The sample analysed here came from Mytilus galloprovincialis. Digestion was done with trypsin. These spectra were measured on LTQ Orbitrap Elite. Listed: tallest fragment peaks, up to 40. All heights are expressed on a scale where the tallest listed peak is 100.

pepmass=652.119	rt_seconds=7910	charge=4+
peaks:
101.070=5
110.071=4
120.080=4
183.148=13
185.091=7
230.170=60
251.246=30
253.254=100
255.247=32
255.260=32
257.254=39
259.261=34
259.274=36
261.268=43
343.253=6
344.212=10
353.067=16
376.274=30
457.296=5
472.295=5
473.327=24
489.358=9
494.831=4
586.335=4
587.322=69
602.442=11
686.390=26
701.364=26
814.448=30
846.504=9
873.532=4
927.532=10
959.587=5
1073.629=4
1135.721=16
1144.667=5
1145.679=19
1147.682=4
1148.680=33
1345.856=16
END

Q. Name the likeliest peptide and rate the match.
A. {"[TMT6plex]-LEDVQETTDPLFTGK[TMT6plex]PK[TMT6plex]": 0.99}

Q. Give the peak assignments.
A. [(587.322, "b3"), (230.170, "intact tag"), (814.448, "b5"), (376.274, "y1"), (686.390, "b4"), (473.327, "y2"), (1345.856, "y8"), (1135.721, "y6"), (343.253, "b1"), (101.070, "Imm-Q"), (472.295, "b2"), (494.831, "y5 2+"), (120.080, "Imm-F"), (873.532, "PLFTGK[TMT6plex] internal")]

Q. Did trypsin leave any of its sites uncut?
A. No, none.